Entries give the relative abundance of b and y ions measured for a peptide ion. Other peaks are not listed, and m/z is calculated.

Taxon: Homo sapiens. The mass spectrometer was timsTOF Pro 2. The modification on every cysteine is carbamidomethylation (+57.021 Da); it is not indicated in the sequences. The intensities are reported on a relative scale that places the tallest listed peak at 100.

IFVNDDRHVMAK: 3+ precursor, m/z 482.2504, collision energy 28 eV
261.160 62 b2
349.190 61 y3
428.727 55 y7^2+
448.259 26 y4
486.240 97 y8^2+
543.261 58 y9^2+
548.780 77 b9^2+
589.298 50 b5
592.796 36 y10^2+
666.330 100 y11^2+
741.419 48 y6
856.446 47 y7
971.473 47 y8
1085.516 92 y9
1096.553 42 b9
1184.584 30 y10

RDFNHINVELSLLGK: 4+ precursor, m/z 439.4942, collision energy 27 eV
204.134 40 y2
317.218 44 y3
335.656 85 b5^2+
392.198 59 b6^2+
430.302 25 y4
449.220 39 b7^2+
498.754 52 b8^2+
517.334 57 y5
533.247 75 b4
543.332 40 y10^2+
563.275 44 b9^2+
630.419 24 y6
663.333 41 b11^2+
670.306 100 b5
759.461 40 y7
783.390 30 b6
897.433 28 b7
1125.544 22 b9

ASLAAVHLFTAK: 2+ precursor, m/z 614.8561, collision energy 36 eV
218.150 11 y2
319.198 33 y3
343.198 36 b4
414.235 29 b5
466.266 64 y4
579.350 93 y5
650.362 52 b7
716.409 100 y6
763.446 39 b8
815.477 51 y7
886.515 90 y8
910.515 16 b9
957.552 66 y9
1070.636 26 y10
1082.599 16 b11

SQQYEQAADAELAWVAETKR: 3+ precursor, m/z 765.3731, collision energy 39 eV
152.111 6 y2^2+
533.304 100 y4
604.341 43 y5
636.262 92 b5
637.349 38 y11^2+
730.381 65 y13^2+
765.899 60 y14^2+
829.928 67 y15^2+
889.489 47 y7
894.450 49 y16^2+
906.395 74 b8
960.526 22 y8
975.981 60 y17^2+
1040.011 73 y18^2+
1092.459 37 b10

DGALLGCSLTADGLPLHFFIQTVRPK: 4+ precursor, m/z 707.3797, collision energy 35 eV
357.177 76 b4
499.335 66 y4
636.864 68 y10^2+
741.933 78 y12^2+
774.345 8 b8
798.475 60 y13^2+
826.985 13 y14^2+
884.499 100 y15^2+
887.429 69 b9
920.017 59 y16^2+
970.541 23 y17^2+
988.477 30 b10
1135.662 48 y9
1272.721 30 y10

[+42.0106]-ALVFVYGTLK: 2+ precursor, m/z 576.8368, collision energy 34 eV
227.139 57 b2
326.207 30 b3
361.245 28 y3
418.266 32 y4
572.344 32 b5
581.329 100 y5
680.398 30 y6
792.429 25 b7
827.466 83 y7
926.535 55 y8

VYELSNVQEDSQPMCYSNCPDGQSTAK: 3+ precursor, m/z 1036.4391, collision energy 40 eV
392.182 38 b3
482.214 57 y9^2+
505.266 43 b4
582.751 51 y11^2+
591.310 58 y6
592.298 63 b5
664.283 93 y12^2+
706.337 48 y7
706.341 23 b6
744.298 60 y13^2+
803.389 87 y8
805.409 75 b7
858.345 100 y15^2+
922.374 57 y16^2+
933.468 50 b8
963.420 32 y9
965.890 89 y17^2+
1062.510 31 b9
1077.463 81 y10
1087.925 57 y19^2+
1151.954 60 y20^2+
1164.495 62 y11
1177.537 13 b10
1201.488 32 y21^2+
1264.569 28 b11
1302.026 35 y23^2+
1327.558 52 y12
1392.628 38 b12